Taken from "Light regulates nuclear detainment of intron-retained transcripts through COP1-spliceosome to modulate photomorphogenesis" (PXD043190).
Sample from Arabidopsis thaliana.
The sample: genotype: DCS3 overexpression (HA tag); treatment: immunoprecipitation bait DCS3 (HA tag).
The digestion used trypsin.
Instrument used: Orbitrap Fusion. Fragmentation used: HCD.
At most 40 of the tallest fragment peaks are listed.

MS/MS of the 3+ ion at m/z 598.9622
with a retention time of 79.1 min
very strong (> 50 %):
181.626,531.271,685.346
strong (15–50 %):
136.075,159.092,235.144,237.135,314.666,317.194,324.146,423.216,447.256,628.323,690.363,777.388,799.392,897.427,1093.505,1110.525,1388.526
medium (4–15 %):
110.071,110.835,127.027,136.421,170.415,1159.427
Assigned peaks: 531.271 y4, 628.323 y5, 314.666 y5 2+, 799.392 y7, 685.346 b5, 897.427 b7, 1093.505 b9-NH3, 235.144 a2, 237.135 internal HV, 324.146 internal WH, 423.216 internal VWH, 110.071 immonium H, 136.075 immonium Y, 159.092 immonium W
Best candidate: YVWHVPDVNGPPMQR
Confidence: probable, 90%
Close rivals: -
Chemical formula: C82H119N23O21S; Calculated monoisotopic mass: 1793.8672 Da; Matched intensity: 69%; Bond coverage: 5 of 14; Neutral mass: 1793.865 Da; Residues the ladder does not order: Y1-V5, P6-D7, N9-G10, P12-R15